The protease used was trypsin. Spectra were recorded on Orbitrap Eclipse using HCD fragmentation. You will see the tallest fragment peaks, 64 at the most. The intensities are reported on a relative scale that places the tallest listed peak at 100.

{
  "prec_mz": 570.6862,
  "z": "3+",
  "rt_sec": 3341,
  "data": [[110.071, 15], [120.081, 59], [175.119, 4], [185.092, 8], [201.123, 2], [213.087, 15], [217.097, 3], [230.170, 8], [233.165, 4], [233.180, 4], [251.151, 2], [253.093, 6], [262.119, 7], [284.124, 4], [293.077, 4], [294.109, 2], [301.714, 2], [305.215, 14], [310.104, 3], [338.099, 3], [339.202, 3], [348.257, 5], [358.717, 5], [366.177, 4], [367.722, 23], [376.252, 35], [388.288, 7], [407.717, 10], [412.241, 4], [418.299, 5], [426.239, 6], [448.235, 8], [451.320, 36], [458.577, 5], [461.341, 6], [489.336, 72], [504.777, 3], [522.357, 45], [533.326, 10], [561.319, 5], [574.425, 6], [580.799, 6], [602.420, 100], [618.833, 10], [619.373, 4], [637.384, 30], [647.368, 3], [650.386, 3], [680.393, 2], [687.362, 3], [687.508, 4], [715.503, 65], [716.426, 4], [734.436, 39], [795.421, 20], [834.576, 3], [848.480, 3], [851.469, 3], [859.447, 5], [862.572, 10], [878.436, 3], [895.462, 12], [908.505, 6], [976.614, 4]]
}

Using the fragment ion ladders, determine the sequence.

Precursor m/z 570.6862 at 3+ works out to 1709.037 Da neutral mass.

Series: y; read from: C-terminus; start: water plus a proton (19.018):
y1 451.320: +432.302 = K(+304.21)
y2 522.357: +71.037 = A
y3 637.384: +115.027 = D
y4 734.436: +97.052 = P
y5 848.480: +114.044 = N
Spacing between the final y ion and MH+: 861.56 = unidentified residues

Here is the b series, read from the N-terminus and starting from a proton (1.007):
b1 376.252: +375.245 = A with the terminal +304.21
b2 489.336: +113.084 = L/I
b3 602.420: +113.084 = L/I
b4 715.503: +113.083 = L/I
b5 862.572: +147.069 = F
b6 976.614: +114.042 = N

Spectrum assigned to [TMTpro]-AIILFNPDAK[TMTpro] (calc. 1709.037 Da). Caveat: nothing in these steps tells L from I.

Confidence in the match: 99%
Peak annotations:
- immonium F, 120.081
- internal-PD-CO, 185.092
- internal-PD, 213.087
- internal-FN, 262.119
- internal-PDA, 284.124
- whole tag, 305.215
- a1, 348.257
- y4-H2O++, 358.717
- y4++, 367.722
- b1, 376.252
- y1, 451.320
- a2, 461.341
- b2, 489.336
- y2, 522.357
- a3, 574.425
- b3, 602.420
- y3-H2O, 619.373
- y3, 637.384
- a4, 687.508
- b4, 715.503
- y4-H2O, 716.426
- y4, 734.436
- a5, 834.576
- y5, 848.480
- b5, 862.572
- b6, 976.614